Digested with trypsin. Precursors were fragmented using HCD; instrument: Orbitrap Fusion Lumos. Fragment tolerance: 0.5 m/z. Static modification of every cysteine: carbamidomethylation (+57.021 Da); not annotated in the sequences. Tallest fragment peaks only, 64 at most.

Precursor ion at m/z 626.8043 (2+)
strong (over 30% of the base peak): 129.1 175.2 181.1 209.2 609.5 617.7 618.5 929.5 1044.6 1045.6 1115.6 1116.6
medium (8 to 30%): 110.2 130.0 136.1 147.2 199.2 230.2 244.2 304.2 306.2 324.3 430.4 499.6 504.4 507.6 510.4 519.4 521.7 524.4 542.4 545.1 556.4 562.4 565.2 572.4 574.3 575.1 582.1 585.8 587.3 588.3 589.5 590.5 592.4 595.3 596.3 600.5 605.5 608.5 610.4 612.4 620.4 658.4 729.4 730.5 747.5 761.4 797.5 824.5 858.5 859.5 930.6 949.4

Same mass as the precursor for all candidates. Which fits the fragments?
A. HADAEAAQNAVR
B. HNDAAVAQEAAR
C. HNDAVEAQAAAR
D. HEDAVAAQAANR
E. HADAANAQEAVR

HADAEAAQNAVR, option A. How many b and y ions does each candidate match? 12 for A, 6 for B, 4 for C, 2 for D and 7 for E.

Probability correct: 99%
Peak annotations: 175.2 (y1) | 181.1 (a2) | 209.2 (b2) | 306.2 (b3-H2O) | 324.3 (b3) | 524.4 (b5) | 587.3 (y5) | 595.3 (b6) | 617.7 (precursor-H2O^2+) | 658.4 (y6) | 729.4 (y7) | 730.5 (y7 M+1) | 858.5 (y8) | 859.5 (y8 M+1) | 929.5 (y9) | 930.6 (y9 M+1) | 1044.6 (y10) | 1045.6 (y10 M+1) | 1115.6 (y11) | 1116.6 (y11 M+1)